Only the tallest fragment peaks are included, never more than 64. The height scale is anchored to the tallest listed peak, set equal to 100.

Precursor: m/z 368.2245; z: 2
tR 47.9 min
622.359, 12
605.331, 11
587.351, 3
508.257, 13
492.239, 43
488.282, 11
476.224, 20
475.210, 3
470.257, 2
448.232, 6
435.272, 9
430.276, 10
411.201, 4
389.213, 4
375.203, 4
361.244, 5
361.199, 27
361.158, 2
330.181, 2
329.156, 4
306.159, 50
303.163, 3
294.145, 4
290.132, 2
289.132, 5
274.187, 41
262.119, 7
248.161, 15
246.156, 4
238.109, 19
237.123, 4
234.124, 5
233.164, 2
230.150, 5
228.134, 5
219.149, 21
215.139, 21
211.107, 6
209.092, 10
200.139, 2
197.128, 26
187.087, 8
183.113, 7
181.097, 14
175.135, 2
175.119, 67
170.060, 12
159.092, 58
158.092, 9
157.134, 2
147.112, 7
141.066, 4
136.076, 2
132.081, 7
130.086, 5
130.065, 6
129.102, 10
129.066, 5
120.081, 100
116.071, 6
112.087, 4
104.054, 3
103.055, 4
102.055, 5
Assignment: LFGAVTK - tentative, 50%; else another sequence or form - tentative, 50%
Interpreted peaks: imm. F = 120.081 | y2 = 248.161 | y6 = 622.359 | b5 = 488.282 | y6-NH3 = 605.331 | y1-H2O = 129.102 | y1 = 147.112 | int GAV = 228.134 | y1-NH3 = 130.086 | y2-H2O = 230.150 | int FGAV = 375.203 | b4 = 389.213 | y6-NH3(2+) = 303.163 | a2 = 233.164

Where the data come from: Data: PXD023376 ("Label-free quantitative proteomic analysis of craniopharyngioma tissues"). Organism: Homo sapiens. Experimental condition: material: tumor tissue; clinical group: papillary craniopharyngioma. Digestion was done with trypsin. Tandem mass spectra were obtained on Q Exactive Plus by means of HCD fragmentation.